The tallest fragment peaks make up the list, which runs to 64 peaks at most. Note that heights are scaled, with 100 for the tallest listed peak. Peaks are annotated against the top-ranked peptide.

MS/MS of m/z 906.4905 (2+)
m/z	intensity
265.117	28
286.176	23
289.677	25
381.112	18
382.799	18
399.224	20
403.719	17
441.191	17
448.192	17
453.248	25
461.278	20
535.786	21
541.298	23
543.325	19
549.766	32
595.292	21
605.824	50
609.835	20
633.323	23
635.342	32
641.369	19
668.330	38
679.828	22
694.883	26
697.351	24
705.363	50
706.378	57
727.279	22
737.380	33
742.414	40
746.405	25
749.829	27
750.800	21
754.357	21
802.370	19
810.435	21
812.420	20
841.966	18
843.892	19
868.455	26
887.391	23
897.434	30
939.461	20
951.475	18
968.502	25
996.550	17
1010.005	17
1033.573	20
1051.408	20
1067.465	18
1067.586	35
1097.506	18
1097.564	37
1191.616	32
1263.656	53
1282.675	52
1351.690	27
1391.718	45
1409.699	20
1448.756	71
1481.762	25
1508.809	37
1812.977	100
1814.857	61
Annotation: 641.369 b6; 742.414 b7 +T; 968.502 b9 +PE; 1097.564 b10 +E; 605.824 b11^2 +I; 1409.699 b13 +AQ; 705.363 b13^2; 1508.809 b14 +V; 286.176 y3-H2O; 951.475 b9-NH3; 1263.656 b12-H2O; 1391.718 b13-H2O; 746.405 b14-NH3^2; 399.224 internal-PVTT; 668.330 internal-PEEIAQ
Top candidate: QSKPVTTPEEIAQVATI (more likely than not)

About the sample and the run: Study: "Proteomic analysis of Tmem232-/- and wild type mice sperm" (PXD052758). Sample: Mus musculus. Recorded for this sample: material: sperm from caudal epididymis; time: 8 weeks old; multiplexed genotypes: Tmem232 knockout and wild type. For digestion, trypsin was used. What were the spectra measured on? timsTOF Pro. These are deconvoluted peaks, so an ion of higher charge, the precursor included, can appear at its 1+ m/z.